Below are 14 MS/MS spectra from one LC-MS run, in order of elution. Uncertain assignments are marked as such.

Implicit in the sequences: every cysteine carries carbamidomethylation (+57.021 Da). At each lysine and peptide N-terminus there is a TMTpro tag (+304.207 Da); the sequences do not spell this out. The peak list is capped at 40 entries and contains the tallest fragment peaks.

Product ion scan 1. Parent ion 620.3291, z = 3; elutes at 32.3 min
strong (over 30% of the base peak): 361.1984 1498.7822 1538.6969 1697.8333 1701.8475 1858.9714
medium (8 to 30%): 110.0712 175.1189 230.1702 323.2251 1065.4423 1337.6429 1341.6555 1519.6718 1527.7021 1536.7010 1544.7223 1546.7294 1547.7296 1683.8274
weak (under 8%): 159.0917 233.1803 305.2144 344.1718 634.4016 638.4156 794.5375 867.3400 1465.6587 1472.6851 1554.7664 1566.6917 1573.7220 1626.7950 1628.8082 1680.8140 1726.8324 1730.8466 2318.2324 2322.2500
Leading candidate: GKPTSSGCDWR
How sure: 90%
Share of listed intensity explained: 37%
Fragment assignments:
- 159.0917: imm W
- 175.1189: y1
- 305.2144: cleaved tag
- 344.1718: y2-NH3
- 361.1984: y2
- 794.5375: b2
- 867.3400: y7
- 1065.4423: y9
- 1498.7822: b9
- 1858.9714: p

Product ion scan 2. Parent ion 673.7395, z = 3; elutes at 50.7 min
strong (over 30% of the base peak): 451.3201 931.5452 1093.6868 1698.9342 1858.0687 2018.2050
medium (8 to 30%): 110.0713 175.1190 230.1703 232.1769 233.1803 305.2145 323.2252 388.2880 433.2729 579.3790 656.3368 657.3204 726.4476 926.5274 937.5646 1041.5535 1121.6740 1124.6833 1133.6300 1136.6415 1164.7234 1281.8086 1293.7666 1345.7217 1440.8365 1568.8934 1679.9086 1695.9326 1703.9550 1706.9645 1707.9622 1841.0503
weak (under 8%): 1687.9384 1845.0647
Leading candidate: QKLDAEFQK
How sure: 99%
Share of listed intensity explained: 28%
Fragment assignments:
- 305.2145: cleaved tag
- 433.2729: b1
- 451.3201: y1
- 579.3790: y2
- 726.4476: y3
- 926.5274: y5
- 1041.5535: y6
- 1093.6868: b4
- 1164.7234: b5
- 1293.7666: b6
- 1440.8365: b7
- 1568.8934: b8

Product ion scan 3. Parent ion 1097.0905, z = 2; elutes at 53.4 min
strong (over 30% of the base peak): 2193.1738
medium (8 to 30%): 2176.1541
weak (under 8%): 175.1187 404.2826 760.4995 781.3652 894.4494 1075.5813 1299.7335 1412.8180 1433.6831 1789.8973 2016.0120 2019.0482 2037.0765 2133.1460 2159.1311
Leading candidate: VLSRPNAQELPSMYQR
How sure: 90%
Share of listed intensity explained: 83%
Fragment assignments:
- 175.1187: y1
- 404.2826: b1
- 760.4995: b4
- 781.3652: y6
- 894.4494: y7
- 1299.7335: b9
- 1412.8180: b10
- 1433.6831: y12
- 1789.8973: y15
- 2019.0482: b15
- 2193.1738: p

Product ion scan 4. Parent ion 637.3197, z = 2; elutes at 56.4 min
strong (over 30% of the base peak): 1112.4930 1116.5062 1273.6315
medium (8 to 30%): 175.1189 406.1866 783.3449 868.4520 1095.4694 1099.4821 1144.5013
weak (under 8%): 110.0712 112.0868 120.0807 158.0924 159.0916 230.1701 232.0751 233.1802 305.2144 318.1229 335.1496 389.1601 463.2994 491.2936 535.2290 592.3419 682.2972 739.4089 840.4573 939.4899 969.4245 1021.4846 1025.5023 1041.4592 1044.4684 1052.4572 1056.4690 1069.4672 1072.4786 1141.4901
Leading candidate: WTFEACR
How sure: 99%
Share of listed intensity explained: 35%
Fragment assignments:
- 112.0868: imm R-NH3
- 120.0807: imm F
- 158.0924: y1-NH3
- 159.0916: imm W
- 175.1189: y1
- 305.2144: cleaved tag
- 318.1229: y2-NH3
- 335.1496: y2
- 389.1601: y3-NH3
- 406.1866: y3
- 463.2994: a1
- 491.2936: b1
- 535.2290: y4
- 592.3419: b2
- 682.2972: y5
- 739.4089: b3
- 783.3449: y6
- 840.4573: a4
- 868.4520: b4
- 939.4899: b5
- 1273.6315: p

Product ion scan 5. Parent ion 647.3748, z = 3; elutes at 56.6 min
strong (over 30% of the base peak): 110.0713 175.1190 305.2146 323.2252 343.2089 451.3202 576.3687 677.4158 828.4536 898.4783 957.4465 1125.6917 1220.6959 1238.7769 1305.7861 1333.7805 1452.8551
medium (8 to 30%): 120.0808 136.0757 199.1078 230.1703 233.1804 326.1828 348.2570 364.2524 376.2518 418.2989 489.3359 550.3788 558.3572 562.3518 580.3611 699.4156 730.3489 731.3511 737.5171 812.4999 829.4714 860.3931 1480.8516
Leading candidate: no confident match

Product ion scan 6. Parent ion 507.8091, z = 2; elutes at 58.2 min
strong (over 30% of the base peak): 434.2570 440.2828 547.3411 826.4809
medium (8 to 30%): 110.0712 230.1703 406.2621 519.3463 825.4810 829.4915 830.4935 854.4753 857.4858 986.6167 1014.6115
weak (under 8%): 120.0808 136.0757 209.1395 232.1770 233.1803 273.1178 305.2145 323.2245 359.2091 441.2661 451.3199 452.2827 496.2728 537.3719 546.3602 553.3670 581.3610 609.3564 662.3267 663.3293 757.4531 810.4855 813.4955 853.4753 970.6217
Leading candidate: no confident match

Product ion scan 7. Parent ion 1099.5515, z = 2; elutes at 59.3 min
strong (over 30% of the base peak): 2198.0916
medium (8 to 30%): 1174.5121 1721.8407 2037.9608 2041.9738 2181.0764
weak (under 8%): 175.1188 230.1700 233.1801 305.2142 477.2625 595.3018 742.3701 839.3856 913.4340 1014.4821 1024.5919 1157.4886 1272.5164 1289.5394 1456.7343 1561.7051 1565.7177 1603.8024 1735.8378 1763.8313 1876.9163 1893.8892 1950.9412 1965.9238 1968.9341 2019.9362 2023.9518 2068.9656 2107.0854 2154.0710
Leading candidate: GDKDCTGNFCLFR
How sure: 99%
Share of listed intensity explained: 66%
Fragment assignments:
- 175.1188: y1
- 305.2142: cleaved tag
- 477.2625: b2
- 595.3018: y4
- 742.3701: y5
- 839.3856: y6-NH3
- 913.4340: y7
- 1014.4821: y8
- 1024.5919: b4
- 1157.4886: y9-NH3
- 1174.5121: y9
- 1272.5164: y10-NH3
- 1289.5394: y10
- 1456.7343: b8
- 1603.8024: b9
- 1721.8407: y11
- 1735.8378: a10
- 1763.8313: b10
- 1876.9163: b11
- 2198.0916: p

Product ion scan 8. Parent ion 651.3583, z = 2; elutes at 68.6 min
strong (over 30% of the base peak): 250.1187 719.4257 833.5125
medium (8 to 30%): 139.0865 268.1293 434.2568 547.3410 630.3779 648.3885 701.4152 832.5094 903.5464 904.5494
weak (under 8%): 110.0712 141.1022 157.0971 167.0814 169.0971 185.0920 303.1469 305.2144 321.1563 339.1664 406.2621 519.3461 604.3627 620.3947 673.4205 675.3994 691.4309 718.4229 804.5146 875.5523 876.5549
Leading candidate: no confident match

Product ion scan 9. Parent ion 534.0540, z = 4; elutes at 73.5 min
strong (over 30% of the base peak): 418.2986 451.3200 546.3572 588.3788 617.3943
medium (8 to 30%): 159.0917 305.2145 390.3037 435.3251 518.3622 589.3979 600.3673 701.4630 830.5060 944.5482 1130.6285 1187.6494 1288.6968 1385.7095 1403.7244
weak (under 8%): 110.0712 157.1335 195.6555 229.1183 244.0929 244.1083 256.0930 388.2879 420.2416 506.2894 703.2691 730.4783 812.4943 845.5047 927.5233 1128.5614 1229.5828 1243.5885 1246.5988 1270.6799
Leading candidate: LQALDTGWNELHK
How sure: 99%
Share of listed intensity explained: 90%
Fragment assignments:
- 110.0712: imm H
- 159.0917: imm W
- 229.1183: internal-LD
- 244.0929: internal-NE
- 244.1083: internal-GW
- 305.2145: cleaved tag
- 390.3037: a1
- 418.2986: b1
- 451.3200: y1
- 518.3622: a2
- 546.3572: b2
- 588.3788: y2
- 589.3979: a3
- 600.3673: b3-NH3
- 617.3943: b3
- 701.4630: y3
- 730.4783: b4
- 812.4943: y4-H2O
- 830.5060: y4
- 845.5047: b5
- 927.5233: y5-NH3
- 944.5482: y5
- 1130.6285: y6
- 1187.6494: y7
- 1270.6799: y8-H2O
- 1288.6968: y8
- 1385.7095: y9-H2O
- 1403.7244: y9

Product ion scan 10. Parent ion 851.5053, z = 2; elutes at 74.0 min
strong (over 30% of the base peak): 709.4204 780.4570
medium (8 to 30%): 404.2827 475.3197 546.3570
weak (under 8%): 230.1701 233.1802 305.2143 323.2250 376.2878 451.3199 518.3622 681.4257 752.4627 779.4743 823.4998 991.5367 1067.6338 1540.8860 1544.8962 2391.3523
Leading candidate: SGSLAAEAIFK
How sure: 60%
Runners-up: other (prob. 40%)
Fragment assignments:
- 305.2143: cleaved tag
- 451.3199: y1
- 991.5367: b8

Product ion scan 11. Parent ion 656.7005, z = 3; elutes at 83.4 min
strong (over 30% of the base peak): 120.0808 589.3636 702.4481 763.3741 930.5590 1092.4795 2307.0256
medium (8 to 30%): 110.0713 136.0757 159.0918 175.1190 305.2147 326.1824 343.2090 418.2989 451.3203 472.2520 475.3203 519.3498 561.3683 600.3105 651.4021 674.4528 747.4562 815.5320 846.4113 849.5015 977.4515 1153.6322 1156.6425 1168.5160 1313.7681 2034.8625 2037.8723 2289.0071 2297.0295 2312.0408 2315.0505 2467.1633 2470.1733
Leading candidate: NVLDTSWPTPPPALR
How sure: 60%
Runners-up: other (prob. 40%)
Fragment assignments:
- 159.0918: imm W
- 175.1190: y1
- 305.2147: cleaved tag

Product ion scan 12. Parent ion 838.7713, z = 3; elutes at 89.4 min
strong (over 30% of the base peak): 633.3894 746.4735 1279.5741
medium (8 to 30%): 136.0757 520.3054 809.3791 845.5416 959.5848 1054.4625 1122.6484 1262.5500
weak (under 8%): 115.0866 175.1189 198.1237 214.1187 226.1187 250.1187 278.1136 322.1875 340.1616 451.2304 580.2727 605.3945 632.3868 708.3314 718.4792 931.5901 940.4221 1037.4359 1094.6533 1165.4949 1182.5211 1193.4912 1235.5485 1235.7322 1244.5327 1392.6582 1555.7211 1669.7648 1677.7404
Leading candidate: TNLIVNYLPQNMTQEEFR
How sure: 99%
Share of listed intensity explained: 97%
Fragment assignments:
- 136.0757: imm Y
- 175.1189: y1
- 214.1187: internal-VN
- 226.1187: y3^2+
- 250.1187: internal-NY-CO
- 278.1136: internal-NY
- 322.1875: y2
- 340.1616: internal-PQN
- 451.2304: y3
- 520.3054: b2
- 580.2727: y4
- 605.3945: a3
- 633.3894: b3
- 708.3314: y5
- 718.4792: a4
- 746.4735: b4
- 809.3791: y6
- 845.5416: b5
- 931.5901: a6
- 940.4221: y7
- 959.5848: b6
- 1037.4359: y8-NH3
- 1054.4625: y8
- 1094.6533: a7
- 1122.6484: b7
- 1165.4949: y9-NH3
- 1182.5211: y9
- 1235.7322: b8
- 1262.5500: y10-NH3
- 1279.5741: y10
- 1392.6582: y11
- 1555.7211: y12
- 1669.7648: y13

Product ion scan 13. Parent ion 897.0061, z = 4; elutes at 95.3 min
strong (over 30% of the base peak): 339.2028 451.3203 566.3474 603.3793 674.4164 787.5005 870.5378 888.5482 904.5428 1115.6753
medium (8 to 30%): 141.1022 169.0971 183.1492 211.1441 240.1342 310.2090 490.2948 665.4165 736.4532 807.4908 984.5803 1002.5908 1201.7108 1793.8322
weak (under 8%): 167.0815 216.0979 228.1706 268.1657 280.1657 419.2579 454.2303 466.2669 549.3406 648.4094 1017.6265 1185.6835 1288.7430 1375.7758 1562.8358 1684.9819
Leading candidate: NAIAITNISSSDAPLQPLVSSPSLPAAVDK
How sure: 99%
Share of listed intensity explained: 94%
Fragment assignments:
- 141.1022: internal-AP-CO
- 169.0971: internal-AP
- 183.1492: internal-PL-CO
- 211.1441: internal-PL
- 216.0979: internal-TN
- 240.1342: internal-PAA
- 339.2028: internal-PLQ
- 419.2579: b1
- 451.3203: y1
- 454.2303: internal-PAAVD
- 466.2669: internal-PSLPA
- 490.2948: b2
- 549.3406: internal-PLQPL
- 566.3474: y2
- 603.3793: b3
- 648.4094: internal-PLQPLV
- 665.4165: y3
- 674.4164: b4
- 736.4532: y4
- 787.5005: b5
- 807.4908: y5
- 870.5378: b6-H2O
- 888.5482: b6
- 904.5428: y6
- 984.5803: b7-H2O
- 1002.5908: b7
- 1017.6265: y7
- 1115.6753: b8
- 1185.6835: b9-NH3
- 1201.7108: y9
- 1288.7430: y10
- 1375.7758: y11
- 1562.8358: b13
- 1684.9819: y14

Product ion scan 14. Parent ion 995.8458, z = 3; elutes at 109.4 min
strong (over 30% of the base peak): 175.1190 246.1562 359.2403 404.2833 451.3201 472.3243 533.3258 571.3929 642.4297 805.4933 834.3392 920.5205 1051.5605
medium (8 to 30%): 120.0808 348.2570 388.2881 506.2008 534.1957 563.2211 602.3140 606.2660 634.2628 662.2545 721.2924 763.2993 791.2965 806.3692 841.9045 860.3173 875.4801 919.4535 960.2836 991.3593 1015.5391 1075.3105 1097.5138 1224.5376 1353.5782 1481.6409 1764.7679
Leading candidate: unidentified

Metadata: organism=Rattus norvegicus. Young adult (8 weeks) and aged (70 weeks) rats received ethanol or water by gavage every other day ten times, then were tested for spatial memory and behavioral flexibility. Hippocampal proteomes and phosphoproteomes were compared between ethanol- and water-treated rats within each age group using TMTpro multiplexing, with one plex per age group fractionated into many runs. Conditions of this sample: material: hippocampus; time: aged (70 weeks old at start); tmt mix: ethanol gavage and water gavage rats; fraction: 8. The sample was digested using trypsin. Run on Q Exactive HF.